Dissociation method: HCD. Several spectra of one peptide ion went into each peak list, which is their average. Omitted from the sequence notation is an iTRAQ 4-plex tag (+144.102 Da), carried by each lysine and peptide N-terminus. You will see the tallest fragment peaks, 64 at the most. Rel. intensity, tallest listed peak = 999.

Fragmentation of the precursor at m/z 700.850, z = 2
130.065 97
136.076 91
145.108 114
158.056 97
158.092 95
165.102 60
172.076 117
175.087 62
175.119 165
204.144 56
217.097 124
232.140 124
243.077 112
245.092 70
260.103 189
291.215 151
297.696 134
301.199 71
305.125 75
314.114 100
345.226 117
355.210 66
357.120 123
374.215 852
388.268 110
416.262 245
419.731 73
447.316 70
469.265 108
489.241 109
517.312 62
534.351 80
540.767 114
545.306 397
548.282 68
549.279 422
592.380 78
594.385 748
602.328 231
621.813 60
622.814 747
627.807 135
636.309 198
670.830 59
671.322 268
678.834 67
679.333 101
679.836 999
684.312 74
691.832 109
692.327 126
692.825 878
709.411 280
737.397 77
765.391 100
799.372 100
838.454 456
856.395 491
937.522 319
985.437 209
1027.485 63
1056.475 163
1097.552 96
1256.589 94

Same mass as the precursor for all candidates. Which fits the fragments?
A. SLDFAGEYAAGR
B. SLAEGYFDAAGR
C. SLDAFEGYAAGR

B, namely SLAEGYFDAAGR.

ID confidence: near certain, 99%
Marked peaks: 374.22: y4; 856.40: y8; 545.31: b4; 416.26: b3; 602.33: b5; 985.44: y9; 636.31: y6; 175.12: y1; 1056.48: y10; 232.14: b1; 345.23: b2; 145.11: whole tag; 388.27: a3; 489.24: y5; 799.37: y7; 765.39: b6; 158.09: y1-17; 136.08: Imm-Y; 737.40: a6; 1027.49: b8; 517.31: a4; 204.14: a1